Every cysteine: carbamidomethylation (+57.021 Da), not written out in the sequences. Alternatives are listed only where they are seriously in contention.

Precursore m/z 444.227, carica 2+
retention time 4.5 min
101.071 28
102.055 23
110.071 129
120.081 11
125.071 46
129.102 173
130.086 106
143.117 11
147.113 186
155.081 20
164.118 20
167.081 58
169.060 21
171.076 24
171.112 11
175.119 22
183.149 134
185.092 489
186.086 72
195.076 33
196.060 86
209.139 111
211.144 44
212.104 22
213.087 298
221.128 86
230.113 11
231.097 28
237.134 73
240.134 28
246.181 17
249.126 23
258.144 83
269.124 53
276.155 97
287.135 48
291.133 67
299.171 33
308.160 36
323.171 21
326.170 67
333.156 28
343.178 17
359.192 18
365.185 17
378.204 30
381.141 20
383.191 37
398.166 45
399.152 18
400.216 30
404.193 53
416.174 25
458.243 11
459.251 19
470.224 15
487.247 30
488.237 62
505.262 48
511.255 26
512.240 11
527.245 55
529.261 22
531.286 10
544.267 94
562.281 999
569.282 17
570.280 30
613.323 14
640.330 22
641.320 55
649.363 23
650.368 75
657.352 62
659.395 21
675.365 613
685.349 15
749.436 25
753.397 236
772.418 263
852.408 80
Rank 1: DPLGQTEK
Assignment confidence: almost certain, 99%
Other possibilities: n/a
Modifications: none; Elemental formula: C37H62N10O15; Share of listed intensity explained: 71%; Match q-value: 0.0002; Observed mass: 886.439 Da
Matched peaks: {"y5": 562.281, "y6": 675.365, "a2": 185.092, "b2": 213.087, "y7": 772.418, "y1": 147.113, "y1-H2O": 129.102, "int(PL-CO)": 183.149, "y1-NH3": 130.086, "y2": 276.155, "y5-H2O": 544.267, "y2-H2O": 258.144, "int(GQ)": 186.086, "b3": 326.170, "y4-NH3": 488.237, "y6-H2O": 657.352, "int(GQT-H2O)": 269.124, "y4": 505.262, "int(GQT)": 287.135, "int(PL)": 211.144, "b4": 383.191, "b3-H2O": 308.160, "int(LGQ)": 299.171, "b2-H2O": 195.076, "y4-H2O": 487.247, "int(LGQT)": 400.216, "imm. Q": 101.071, "int(TE)": 231.097, "b5": 511.255, "int(GQTE)": 416.174, "imm. E": 102.055, "int(QT-H2O)": 212.104, "y3-H2O": 359.192, "b4-H2O": 365.185, "int(LG)": 171.112, "int(QT)": 230.113, "int(LG-CO)": 143.117}

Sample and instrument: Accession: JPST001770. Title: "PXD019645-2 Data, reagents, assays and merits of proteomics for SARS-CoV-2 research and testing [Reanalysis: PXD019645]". Proteolytic enzyme: trypsin. Which instrument? Orbitrap Fusion Lumos.